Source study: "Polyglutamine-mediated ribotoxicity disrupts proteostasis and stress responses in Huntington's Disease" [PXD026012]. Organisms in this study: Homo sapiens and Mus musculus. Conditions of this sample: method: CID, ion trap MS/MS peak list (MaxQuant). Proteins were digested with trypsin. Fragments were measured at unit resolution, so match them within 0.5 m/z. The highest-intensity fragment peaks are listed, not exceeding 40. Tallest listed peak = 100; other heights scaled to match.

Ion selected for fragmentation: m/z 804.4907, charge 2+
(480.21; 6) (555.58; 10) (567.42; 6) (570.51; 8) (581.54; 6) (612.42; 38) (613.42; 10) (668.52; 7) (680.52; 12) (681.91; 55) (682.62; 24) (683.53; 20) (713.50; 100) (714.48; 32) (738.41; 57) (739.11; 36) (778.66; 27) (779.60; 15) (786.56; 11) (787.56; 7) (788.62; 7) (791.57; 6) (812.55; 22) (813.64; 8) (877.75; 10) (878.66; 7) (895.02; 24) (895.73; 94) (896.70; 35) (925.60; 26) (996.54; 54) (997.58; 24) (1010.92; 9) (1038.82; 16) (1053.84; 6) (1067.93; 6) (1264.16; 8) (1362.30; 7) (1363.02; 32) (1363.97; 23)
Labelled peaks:
555.58,y_5
612.42,y_6 +G
713.50,y_7 +T
812.55,y_8 +V
925.60,y_9 +L
1038.82,y_10 +L
570.51,b_6
895.73,b_9 +LLV
996.54,b_10 +T
1053.84,b_11 +G
1363.02,b_14 +PLV
778.66,b_8-18
877.75,b_9-18
613.42,y_6 iso1
714.48,y_7 iso1
813.64,y_8 iso1
896.70,b_9 iso1
997.58,b_10 iso1
1363.97,b_14 iso1
Best match: QLASGLLLVTGPLVLN
Confidence: very strong, 99%
Theoretical neutral mass: 1606.9658 Da
Share of listed intensity explained: 63%
Bond coverage: 7 of 15
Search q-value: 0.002
Source protein: Large ribosomal subunit protein eL6 (RPL6, Q02878)
Position in protein: 167-182
Protein's organism: Homo sapiens